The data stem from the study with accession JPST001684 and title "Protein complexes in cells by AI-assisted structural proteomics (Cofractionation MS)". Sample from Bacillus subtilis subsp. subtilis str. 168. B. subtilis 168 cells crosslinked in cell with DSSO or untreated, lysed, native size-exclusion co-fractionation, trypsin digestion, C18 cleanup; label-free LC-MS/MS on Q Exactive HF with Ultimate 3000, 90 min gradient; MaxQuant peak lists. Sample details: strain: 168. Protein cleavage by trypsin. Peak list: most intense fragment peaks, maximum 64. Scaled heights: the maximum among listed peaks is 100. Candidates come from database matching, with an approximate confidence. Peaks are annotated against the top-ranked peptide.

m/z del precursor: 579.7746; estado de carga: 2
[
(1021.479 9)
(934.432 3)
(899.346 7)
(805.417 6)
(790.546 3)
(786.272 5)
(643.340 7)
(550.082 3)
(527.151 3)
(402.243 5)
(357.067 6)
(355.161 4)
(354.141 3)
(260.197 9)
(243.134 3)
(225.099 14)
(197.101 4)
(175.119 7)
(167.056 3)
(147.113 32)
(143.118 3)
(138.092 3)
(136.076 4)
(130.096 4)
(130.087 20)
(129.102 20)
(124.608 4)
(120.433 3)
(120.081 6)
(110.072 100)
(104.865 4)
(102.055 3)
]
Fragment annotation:
- y1, 147.113
- y2, 260.197
- y7, 805.417
- y9, 1021.479
- b2, 225.099
- b3, 354.141
- b7, 786.272
- b8, 899.346
- y1-18, 129.102
- y1-17, 130.087
- a2, 197.101
- imm. E, 102.055
- imm. H, 110.072
- imm. Y, 136.076
Peptide matches:
#1 HSEYGN[-17.0265]DLLK (confidence 0.70)
Neutral mass: 1157.535 Da